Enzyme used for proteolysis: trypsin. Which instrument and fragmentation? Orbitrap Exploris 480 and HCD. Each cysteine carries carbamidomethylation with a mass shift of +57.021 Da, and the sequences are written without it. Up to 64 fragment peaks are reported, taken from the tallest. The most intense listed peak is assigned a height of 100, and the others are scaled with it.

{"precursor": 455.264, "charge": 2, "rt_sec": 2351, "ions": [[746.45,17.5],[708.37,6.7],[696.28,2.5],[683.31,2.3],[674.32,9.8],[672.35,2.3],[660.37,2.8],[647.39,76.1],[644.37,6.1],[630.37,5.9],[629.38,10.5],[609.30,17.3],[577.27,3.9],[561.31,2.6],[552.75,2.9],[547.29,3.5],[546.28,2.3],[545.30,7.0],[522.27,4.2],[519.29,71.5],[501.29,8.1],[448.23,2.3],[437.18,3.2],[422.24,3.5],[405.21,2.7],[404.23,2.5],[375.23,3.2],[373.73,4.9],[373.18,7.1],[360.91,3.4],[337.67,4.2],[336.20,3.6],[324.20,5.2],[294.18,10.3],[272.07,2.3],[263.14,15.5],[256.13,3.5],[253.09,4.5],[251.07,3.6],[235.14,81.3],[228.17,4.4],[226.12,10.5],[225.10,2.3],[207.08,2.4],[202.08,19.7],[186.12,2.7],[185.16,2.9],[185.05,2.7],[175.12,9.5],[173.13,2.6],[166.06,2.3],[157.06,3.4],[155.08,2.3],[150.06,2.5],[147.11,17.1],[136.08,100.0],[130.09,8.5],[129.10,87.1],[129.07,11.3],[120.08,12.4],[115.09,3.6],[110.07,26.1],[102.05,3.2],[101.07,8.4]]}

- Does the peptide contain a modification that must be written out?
  Modifications to report: none.

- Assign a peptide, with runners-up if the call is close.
  #1 YVKPQFK [0.99]

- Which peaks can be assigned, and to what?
  147.11 (y1); 294.18 (y2); 422.24 (y3); 519.29 (y4); 647.39 (y5); 324.20 (y5++); 746.45 (y6); 373.73 (y6++); 263.14 (b2); 129.10 (y1-H2O); 130.09 (y1-NH3); 405.21 (y3-NH3); 235.14 (a2); 226.12 (int(PQ)); 228.17 (int(VK)); 373.18 (int(PQF)); 101.07 (imm. Q); 120.08 (imm. F); 136.08 (imm. Y)

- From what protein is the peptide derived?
  Exported ErfK/YbiS/YhnG protein (RL0869, Q1MKY9, Rhizobium johnstonii), residues 49 to 55 (other genes whose proteins hold it: 12).